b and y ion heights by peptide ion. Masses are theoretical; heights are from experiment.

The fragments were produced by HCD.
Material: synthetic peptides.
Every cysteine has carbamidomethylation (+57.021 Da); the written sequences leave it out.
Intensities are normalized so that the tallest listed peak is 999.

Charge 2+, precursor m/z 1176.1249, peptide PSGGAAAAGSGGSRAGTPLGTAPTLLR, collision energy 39
    175.119[999] "y1"
    185.092[108] "b2"
    242.114[87] "b3"
    288.203[134] "y2"
    299.135[312] "b4"
    370.172[405] "b5"
    401.287[111] "y3"
    441.209[346] "b6"
    502.335[29] "y4"
    512.246[277] "b7"
    583.283[126] "b8"
    599.388[313] "y5"
    640.305[34] "b9"
    657.313[22] "b17²⁺"
    670.425[169] "y6"
    712.423[31] "y14²⁺"
    727.337[34] "b10"
    771.472[52] "y7"
    812.960[58] "y17²⁺"
    828.494[154] "y8"
    841.416[29] "b21²⁺"
    876.935[39] "b22²⁺"
    884.987[62] "y19²⁺"
    920.505[51] "y20²⁺"
    941.578[25] "y9"
    956.024[53] "y21²⁺"
    991.543[46] "y22²⁺"
    1038.631[412] "y10"
    1055.572[31] "y24²⁺"
    1084.083[35] "y25²⁺"
    1084.513[143] "b14"
    1155.550[79] "b15"
    1196.700[188] "y12"
    1267.737[211] "y13"
    1313.619[97] "b17"
    1523.756[38] "b19"
    1681.825[49] "b21"

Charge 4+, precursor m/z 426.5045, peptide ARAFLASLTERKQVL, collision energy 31
    132.102[121] "y1"
    228.146[61] "b2"
    231.170[73] "y2"
    244.166[12] "y4²⁺"
    280.171[16] "b5²⁺"
    299.183[146] "b3"
    322.216[11] "y5²⁺"
    437.261[234] "y7²⁺"
    446.251[999] "b4"
    487.324[15] "y4"
    493.803[204] "y8²⁺"
    537.319[579] "y9²⁺"
    559.335[451] "b5"
    572.838[455] "y10²⁺"
    629.380[42] "y11²⁺"
    630.372[83] "b6"
    643.425[30] "y5"
    717.404[18] "b7"
    772.468[59] "y6"
    786.454[39] "b14²⁺"
    873.515[199] "y7"
    986.599[32] "y8"

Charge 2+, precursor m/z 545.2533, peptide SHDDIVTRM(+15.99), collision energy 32
    166.053[116] "y1"
    225.098[999] "b2"
    322.154[17] "y2"
    340.125[169] "b3"
    423.202[72] "y3"
    455.152[175] "b4"
    462.730[58] "b8²⁺"
    501.737[277] "y8²⁺"
    522.270[152] "y4"
    568.236[81] "b5"
    635.354[119] "y5"
    667.305[42] "b6"
    750.381[212] "y6"
    768.352[17] "b7"
    865.408[585] "y7"

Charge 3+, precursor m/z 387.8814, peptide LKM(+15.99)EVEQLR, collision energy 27
    144.605[4] "y2²⁺"
    175.119[307] "y1"
    195.114[24] "b3²⁺"
    208.634[11] "y3²⁺"
    242.186[75] "b2"
    259.636[75] "b4²⁺"
    273.156[25] "y4²⁺"
    288.203[336] "y2"
    309.170[52] "b5²⁺"
    322.690[8] "y5²⁺"
    373.691[22] "b6²⁺"
    389.222[39] "b3"
    416.262[758] "y3"
    437.721[5] "b7²⁺"
    460.729[13] "y7²⁺"
    518.264[248] "b4"
    524.776[271] "y8²⁺"
    545.304[999] "y4"
    617.333[78] "b5"
    644.373[52] "y5"
    746.375[12] "b6"
    773.415[37] "y6"
    874.434[3] "b7"
    920.451[21] "y7"